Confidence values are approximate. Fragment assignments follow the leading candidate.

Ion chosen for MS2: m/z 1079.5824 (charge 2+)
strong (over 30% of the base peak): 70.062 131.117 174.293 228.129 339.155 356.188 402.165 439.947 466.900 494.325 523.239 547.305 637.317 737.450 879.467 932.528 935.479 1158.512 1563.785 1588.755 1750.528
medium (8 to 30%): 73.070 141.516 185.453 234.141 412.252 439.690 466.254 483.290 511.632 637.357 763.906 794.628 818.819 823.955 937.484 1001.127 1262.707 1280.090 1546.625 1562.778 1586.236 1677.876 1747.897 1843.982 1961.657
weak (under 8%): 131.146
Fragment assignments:
935.479 y9
547.305 y5
1262.707 b13-H2O
412.252 b4
1562.778 y15
234.141 y2
483.290 b5
Rank 1: ALLNAIGNLELTGPYAEALSK
Chance of being right: 0.90
Other possibilities: none
Modified residues: none | Formula: C97H160N24O31 | Error: -8.3 ppm | Share of listed intensity explained: 13% | Backbone bonds with an ion: 6 of 20 | Neutral mass: 2157.150 Da

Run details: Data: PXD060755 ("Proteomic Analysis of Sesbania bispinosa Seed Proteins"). Experimental condition: organism: Sesbania bispinosa; material: seed; extract: Tris-HCl buffer extract, ammonium sulfate precipitated, SDS-PAGE in-gel tryptic digest. Peptides were generated by digestion with trypsin. The experiment used 6540 Q-TOF LC/MS as its mass spectrometer.